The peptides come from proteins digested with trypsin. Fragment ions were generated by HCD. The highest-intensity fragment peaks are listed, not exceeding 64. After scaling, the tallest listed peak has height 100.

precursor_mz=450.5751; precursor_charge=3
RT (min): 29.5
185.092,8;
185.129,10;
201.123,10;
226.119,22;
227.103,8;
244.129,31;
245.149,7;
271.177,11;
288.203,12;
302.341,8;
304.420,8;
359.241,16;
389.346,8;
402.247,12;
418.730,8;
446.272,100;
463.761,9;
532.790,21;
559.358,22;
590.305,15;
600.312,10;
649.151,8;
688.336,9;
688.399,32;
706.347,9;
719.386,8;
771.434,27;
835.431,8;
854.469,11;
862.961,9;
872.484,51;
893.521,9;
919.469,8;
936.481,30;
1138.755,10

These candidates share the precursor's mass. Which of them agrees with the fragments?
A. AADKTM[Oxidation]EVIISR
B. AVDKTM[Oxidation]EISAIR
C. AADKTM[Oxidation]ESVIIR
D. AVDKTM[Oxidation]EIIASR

Selected: B, AVDKTM[Oxidation]EISAIR. Matched b and y fragment ions: 1 for A, 9 for B, 2 for C and 7 for D.

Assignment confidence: 0.99
Peaks accounted for: 185.129 -> internal-AI, 201.123 -> internal-IS, 244.129 -> internal-DK, 271.177 -> y2-NH3, 288.203 -> y2, 359.241 -> y3, 446.272 -> y4, 532.790 -> y9^2+, 559.358 -> y5, 590.305 -> y10^2+, 688.399 -> y6, 771.434 -> y7-CH4SO, 835.431 -> y7, 872.484 -> y8-CH4SO, 936.481 -> y8